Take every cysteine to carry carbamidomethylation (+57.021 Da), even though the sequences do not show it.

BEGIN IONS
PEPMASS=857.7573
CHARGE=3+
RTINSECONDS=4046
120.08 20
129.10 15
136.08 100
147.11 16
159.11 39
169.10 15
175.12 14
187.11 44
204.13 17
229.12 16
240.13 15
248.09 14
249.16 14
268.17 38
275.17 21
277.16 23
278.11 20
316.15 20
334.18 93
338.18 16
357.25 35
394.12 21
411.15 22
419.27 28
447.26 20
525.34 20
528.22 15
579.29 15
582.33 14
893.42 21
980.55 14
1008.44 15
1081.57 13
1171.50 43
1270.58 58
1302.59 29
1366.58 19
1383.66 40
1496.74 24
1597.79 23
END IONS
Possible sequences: {"VSVESSAVNTTLIVYDCQKSDAGK": "fairly confident"}
Molecular formula: C108H179N29O41S
Monoisotopic mass: 2570.2534 Da
Precursor mass error: -1.3 ppm
Intensity explained: 54%
Backbone bonds with an ion: 11 of 23
Measured neutral mass: 2570.250 Da
Matched peaks:
136.08 → Y immonium
1270.58 → y(11)
187.11 → b(2)
1171.50 → y(10)
1383.66 → y(12)
159.11 → a(2)
268.17 → b(3)-H2O
1496.74 → y(13)
1597.79 → y(14)
893.42 → y(8)
275.17 → y(3)
316.15 → internal SVE
204.13 → y(2)
229.12 → internal VE
147.11 → y(1)
1008.44 → y(9)
129.10 → y(1)-H2O
169.10 → b(2)-H2O

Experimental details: Species of origin: Homo sapiens. Experimental condition: clinical group: histologically normal; time: fetal; material: heart; extract: basic reversed-phase peptide fractionation; method: basic reversed-phase fractionation, LTQ Orbitrap Elite; fraction: 02. Enzyme: trypsin. The experiment used HCD for fragmentation.